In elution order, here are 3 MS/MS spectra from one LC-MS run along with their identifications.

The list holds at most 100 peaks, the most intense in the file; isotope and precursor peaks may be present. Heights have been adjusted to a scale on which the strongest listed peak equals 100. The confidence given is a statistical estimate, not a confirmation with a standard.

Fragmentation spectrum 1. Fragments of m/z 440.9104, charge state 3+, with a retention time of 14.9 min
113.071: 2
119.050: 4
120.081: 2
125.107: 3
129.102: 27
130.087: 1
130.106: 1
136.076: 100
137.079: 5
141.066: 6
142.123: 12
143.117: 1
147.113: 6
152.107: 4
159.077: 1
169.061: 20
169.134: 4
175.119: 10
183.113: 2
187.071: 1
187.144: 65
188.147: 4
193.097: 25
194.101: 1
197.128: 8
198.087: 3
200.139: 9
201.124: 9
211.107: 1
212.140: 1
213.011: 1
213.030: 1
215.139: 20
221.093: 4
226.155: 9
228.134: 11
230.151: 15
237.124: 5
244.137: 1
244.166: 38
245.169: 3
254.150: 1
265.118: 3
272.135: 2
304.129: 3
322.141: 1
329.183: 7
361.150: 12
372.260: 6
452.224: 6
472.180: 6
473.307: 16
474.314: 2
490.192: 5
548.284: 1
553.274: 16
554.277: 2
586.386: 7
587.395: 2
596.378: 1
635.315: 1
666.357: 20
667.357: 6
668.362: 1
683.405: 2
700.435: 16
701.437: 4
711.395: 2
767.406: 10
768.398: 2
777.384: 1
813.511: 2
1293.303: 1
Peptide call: EGGYTLNITKPK
Probability: 99%
Modifications: none | Error: +0.6 ppm | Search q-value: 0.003
What each peak is: 147.113 = y(1); 244.166 = y(2); 372.260 = y(3); 473.307 = y(4); 586.386 = y(5); 700.435 = y(6); 813.511 = y(7); 187.071 = b(2); 129.102 = y(1)-H2O; 130.087 = y(1)-NH3; 226.155 = y(2)-H2O; 683.405 = y(6)-NH3; 169.061 = b(2)-H2O; 490.192 = b(5)-H2O; 159.077 = a(2); 304.129 = internal GYT-H2O; 322.141 = internal GYT; 329.183 = internal TLN; 136.076 = Y immonium; 130.106 = y(1)-H2O M+1; 137.079 = Y immonium M+1; 245.169 = y(2) M+1; 474.314 = y(4) M+1; 701.437 = y(6) M+1
Another precursor seems to contribute: LTLTYNR (2+, m/z 440.75): 175.119 = y(1); 215.139 = b(2); 452.224 = y(3); 553.274 = y(4); 666.357 = y(5); 767.406 = y(6)

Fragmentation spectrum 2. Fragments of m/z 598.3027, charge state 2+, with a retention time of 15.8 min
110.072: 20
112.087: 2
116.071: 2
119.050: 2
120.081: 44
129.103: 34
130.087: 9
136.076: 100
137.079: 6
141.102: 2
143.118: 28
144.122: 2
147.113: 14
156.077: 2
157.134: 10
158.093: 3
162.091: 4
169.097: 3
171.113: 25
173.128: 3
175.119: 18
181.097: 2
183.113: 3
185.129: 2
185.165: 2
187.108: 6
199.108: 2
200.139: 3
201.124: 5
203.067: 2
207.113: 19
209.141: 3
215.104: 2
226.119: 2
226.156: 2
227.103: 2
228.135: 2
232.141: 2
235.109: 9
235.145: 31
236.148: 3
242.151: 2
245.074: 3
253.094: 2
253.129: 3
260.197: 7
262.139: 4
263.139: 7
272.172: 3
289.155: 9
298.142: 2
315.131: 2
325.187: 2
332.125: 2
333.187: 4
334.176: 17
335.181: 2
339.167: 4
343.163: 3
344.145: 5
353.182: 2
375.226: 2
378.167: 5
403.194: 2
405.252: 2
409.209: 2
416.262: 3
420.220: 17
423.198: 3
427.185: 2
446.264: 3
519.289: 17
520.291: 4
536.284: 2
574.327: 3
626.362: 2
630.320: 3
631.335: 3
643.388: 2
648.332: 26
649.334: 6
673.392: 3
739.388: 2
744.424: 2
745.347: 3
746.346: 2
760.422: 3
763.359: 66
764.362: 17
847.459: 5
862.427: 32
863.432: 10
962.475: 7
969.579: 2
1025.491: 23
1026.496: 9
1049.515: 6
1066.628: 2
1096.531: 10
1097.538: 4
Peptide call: VAYVDEVSTGR
Probability: 99%
Modifications: none | Error: +2.3 ppm | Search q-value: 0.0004
What each peak is: 175.119 = y(1); 232.141 = y(2); 333.187 = y(3); 420.220 = y(4); 519.289 = y(5); 648.332 = y(6); 763.359 = y(7); 862.427 = y(8); 1025.491 = y(9); 1096.531 = y(10); 171.113 = b(2); 334.176 = b(3); 158.093 = y(1)-NH3; 403.194 = y(4)-NH3; 630.320 = y(6)-H2O; 745.347 = y(7)-H2O; 143.118 = a(2); 169.097 = internal VS-H2O; 187.108 = internal VS; 207.113 = internal AY-CO; 215.104 = internal VD; 235.109 = internal AY; 235.145 = internal YV-CO; 263.139 = internal YV; 344.145 = internal VDE; 378.167 = internal YVD; 112.087 = R-NH3 immonium; 136.076 = Y immonium; 137.079 = Y immonium M+1; 144.122 = a(2) M+1; 236.148 = internal YV-CO M+1; 335.181 = b(3) M+1; 520.291 = y(5) M+1; 649.334 = y(6) M+1; 746.346 = y(7)-H2O M+1; 764.362 = y(7) M+1; 863.432 = y(8) M+1; 1026.496 = y(9) M+1; 1097.538 = y(10) M+1

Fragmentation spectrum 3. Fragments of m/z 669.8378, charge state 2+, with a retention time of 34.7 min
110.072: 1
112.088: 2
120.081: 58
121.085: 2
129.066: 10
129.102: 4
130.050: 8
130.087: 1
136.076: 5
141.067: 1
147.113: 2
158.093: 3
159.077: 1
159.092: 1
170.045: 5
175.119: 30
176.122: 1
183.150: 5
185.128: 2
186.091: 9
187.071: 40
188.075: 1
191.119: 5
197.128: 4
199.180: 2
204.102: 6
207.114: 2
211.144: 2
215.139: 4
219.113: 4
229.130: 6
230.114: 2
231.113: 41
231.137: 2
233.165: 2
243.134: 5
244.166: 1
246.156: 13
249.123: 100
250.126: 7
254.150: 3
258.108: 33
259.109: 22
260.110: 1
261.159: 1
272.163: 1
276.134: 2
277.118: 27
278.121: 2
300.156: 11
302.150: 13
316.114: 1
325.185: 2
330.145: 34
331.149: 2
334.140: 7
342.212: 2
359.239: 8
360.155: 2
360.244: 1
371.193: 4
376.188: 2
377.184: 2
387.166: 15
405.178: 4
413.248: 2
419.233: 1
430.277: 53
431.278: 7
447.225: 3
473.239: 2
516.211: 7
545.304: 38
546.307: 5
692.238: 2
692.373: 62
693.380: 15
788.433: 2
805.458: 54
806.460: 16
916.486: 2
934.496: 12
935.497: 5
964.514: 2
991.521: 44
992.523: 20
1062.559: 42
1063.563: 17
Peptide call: EFAGELFDALAR
Probability: 99%
Modifications: none | Error: -0.4 ppm | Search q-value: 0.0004
What each peak is: 175.119 = y(1); 246.156 = y(2); 359.239 = y(3); 430.277 = y(4); 545.304 = y(5); 692.373 = y(6); 805.458 = y(7); 934.496 = y(8); 991.521 = y(9); 1062.559 = y(10); 277.118 = b(2); 405.178 = b(4); 158.093 = y(1)-NH3; 229.130 = y(2)-NH3; 342.212 = y(3)-NH3; 413.248 = y(4)-NH3; 788.433 = y(7)-NH3; 916.486 = y(8)-H2O; 330.145 = b(3)-H2O; 387.166 = b(4)-H2O; 516.211 = b(5)-H2O; 249.123 = a(2); 377.184 = a(4); 129.066 = internal AG; 159.077 = internal GE-CO; 185.128 = internal AL; 187.071 = internal GE; 191.119 = internal FA-CO; 215.139 = internal EL-CO; 219.113 = internal FA; 233.165 = internal LF-CO; 243.134 = internal EL; 258.108 = internal AGE; 261.159 = internal LF; 276.134 = internal FAG; 300.156 = internal GEL; 334.140 = internal FDA; 371.193 = internal AGEL; 376.188 = internal LFD; 447.225 = internal GELF; 112.088 = R-NH3 immonium; 120.081 = F immonium; 121.085 = F immonium M+1; 176.122 = y(1) M+1; 188.075 = internal GE M+1; 250.126 = a(2) M+1; 278.121 = b(2) M+1; 331.149 = b(3)-H2O M+1; 360.244 = y(3) M+1; 431.278 = y(4) M+1; 546.307 = y(5) M+1; 693.380 = y(6) M+1; 806.460 = y(7) M+1; 935.497 = y(8) M+1; 992.523 = y(9) M+1; 1063.563 = y(10) M+1

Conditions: The sample was digested using trypsin. MS used: Q Exactive.